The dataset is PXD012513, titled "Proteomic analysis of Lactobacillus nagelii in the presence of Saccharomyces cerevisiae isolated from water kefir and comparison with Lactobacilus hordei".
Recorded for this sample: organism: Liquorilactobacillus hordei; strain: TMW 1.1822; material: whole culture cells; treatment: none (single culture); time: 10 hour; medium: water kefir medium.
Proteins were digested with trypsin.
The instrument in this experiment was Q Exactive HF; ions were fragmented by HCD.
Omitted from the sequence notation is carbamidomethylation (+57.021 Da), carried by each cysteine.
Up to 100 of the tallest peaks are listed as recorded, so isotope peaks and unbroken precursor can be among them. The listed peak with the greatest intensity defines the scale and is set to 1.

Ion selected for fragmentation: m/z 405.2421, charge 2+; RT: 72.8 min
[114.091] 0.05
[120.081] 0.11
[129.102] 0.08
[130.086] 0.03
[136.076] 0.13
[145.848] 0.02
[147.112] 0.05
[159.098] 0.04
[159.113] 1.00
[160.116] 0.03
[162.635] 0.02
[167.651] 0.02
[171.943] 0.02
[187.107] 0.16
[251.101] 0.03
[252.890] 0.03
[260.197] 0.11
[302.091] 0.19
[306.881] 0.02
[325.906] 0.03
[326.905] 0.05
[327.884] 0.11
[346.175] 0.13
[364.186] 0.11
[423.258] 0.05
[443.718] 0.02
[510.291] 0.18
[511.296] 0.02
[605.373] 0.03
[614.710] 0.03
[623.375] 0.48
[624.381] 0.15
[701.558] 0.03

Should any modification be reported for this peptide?
Modifications to report: none.

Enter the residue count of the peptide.
The peptide is 7 residues long.

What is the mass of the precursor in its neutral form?
With 1.00728 as the proton mass, (m/z − 1.00728) × 2 = 808.470 Da.

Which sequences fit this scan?
  SVLSYLK (near certain)

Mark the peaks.
  147.112 y1
  260.197 y2
  423.258 y3
  510.291 y4
  623.375 y5
  187.107 b2
  129.102 y1-H2O
  130.086 y1-NH3
  159.113 a2
  251.101 int(SY)
  346.175 int(LSY-H2O)
  364.186 int(LSY)
  136.076 immonium Y
  160.116 a2+i
  511.296 y4+i
  624.381 y5+i

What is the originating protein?
Glycerol phosphate lipoteichoic acid synthase (BSQ49_08720, A0A3S6QQC5, Liquorilactobacillus hordei), residues 230 to 236.

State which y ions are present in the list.
y1, y2, y3, y4 and y5.